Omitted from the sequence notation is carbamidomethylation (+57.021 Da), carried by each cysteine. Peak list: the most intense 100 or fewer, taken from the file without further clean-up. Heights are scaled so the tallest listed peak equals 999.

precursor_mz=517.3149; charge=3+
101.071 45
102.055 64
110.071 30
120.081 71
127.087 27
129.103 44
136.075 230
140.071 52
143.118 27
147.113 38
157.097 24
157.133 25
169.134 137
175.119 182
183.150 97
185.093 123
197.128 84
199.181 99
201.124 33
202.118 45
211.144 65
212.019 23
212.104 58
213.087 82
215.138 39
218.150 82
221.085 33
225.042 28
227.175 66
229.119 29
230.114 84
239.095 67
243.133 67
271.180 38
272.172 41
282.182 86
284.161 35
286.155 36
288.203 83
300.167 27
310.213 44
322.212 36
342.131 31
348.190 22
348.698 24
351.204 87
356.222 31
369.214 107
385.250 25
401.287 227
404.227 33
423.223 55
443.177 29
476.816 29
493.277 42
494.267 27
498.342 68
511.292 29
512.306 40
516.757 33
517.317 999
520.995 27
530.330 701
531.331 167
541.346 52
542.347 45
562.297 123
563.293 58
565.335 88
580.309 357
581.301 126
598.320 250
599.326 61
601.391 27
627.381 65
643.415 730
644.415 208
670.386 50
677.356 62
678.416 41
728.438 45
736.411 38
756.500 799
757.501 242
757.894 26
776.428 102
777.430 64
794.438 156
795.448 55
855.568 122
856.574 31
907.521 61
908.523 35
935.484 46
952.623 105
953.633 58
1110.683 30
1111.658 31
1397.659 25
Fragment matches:
101.071,a(1)+
102.055,immonium E
157.097,int. SP-CO
169.134,int. PV-CO
175.119,y(1)+
183.150,int. PL-CO
185.093,int. SP
197.128,int. PV
199.181,int. LI-CO
202.118,a(2)+
211.144,int. PL
212.104,b(2)-H2O+
213.087,b(2)-NH3+
215.138,int. IE-CO
227.175,int. LI
230.114,b(2)+
243.133,int. IE
271.180,y(2)-NH3+
282.182,int. PLA
284.161,int. SPV
288.203,y(2)+
310.213,int. PVL
322.212,y(5)++
369.214,int. PLAS
401.287,y(3)+
423.223,b(4)-NH3+
476.816,y(8)++
493.277,b(5)-H2O+
494.267,b(5)-NH3+
511.292,b(5)+
517.317,parent+++
530.330,y(4)+
531.331,y(4)+ 13C
565.335,int. PLASPV
580.309,b(6)-H2O+
598.320,b(6)+
599.326,b(6)+ 13C
643.415,y(5)+
644.415,y(5)+ 13C
677.356,b(7)-H2O+
756.500,y(6)+
757.501,y(6)+ 13C
776.428,b(8)-H2O+
777.430,b(8)-H2O+ 13C
794.438,b(8)+
795.448,b(8)+ 13C
855.568,y(7)+
856.574,y(7)+ 13C
907.521,b(9)+
908.523,b(9)+ 13C
952.623,y(8)+
953.633,y(8)+ 13C
1110.683,y(10)+
Candidates, best first:
  QTPLASPVLIELLR | confident
Modifications: none
Theoretical neutral mass: 1548.9239 Da
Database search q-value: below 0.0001

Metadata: The enzyme used for digestion was trypsin. These are HCD spectra acquired on Orbitrap Exploris 480.